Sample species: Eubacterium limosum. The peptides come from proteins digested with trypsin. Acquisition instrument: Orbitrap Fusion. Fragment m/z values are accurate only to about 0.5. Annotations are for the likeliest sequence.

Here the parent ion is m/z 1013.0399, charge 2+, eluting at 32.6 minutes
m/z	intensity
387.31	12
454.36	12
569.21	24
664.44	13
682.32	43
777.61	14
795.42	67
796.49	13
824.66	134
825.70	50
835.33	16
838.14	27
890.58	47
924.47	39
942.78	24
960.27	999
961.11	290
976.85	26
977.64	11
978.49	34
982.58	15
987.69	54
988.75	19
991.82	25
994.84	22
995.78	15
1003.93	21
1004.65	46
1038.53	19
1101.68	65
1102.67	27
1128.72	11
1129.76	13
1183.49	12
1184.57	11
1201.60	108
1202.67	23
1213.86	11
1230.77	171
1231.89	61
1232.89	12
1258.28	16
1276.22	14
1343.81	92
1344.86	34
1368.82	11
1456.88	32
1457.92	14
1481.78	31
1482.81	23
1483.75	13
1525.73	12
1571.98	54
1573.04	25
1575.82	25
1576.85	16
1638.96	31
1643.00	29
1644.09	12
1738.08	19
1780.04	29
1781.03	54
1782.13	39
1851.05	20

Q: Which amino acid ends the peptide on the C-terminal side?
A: That is arginine (R).

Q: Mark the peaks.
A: 387.31 = y(3); 824.66 = y(7); 987.69 = y(8); 1101.68 = y(9); 1230.77 = y(10); 1343.81 = y(11); 1456.88 = y(12); 1571.98 = y(13); 1643.00 = y(14); 1780.04 = y(15); 890.58 = y(15)^2; 569.21 = b(6); 682.32 = b(7); 795.42 = b(8); 924.47 = b(9); 1038.53 = b(10); 1201.60 = b(11); 1638.96 = b(15); 1851.05 = b(17); 796.49 = b(8) isotope; 825.70 = y(7) isotope; 988.75 = y(8) isotope; 1102.67 = y(9) isotope; 1202.67 = b(11) isotope; 1231.89 = y(10) isotope; 1344.86 = y(11) isotope; 1457.92 = y(12) isotope; 1573.04 = y(13) isotope; 1644.09 = y(14) isotope

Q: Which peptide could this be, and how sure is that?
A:
1) GSTHADLIENYPNLLVLR: 99%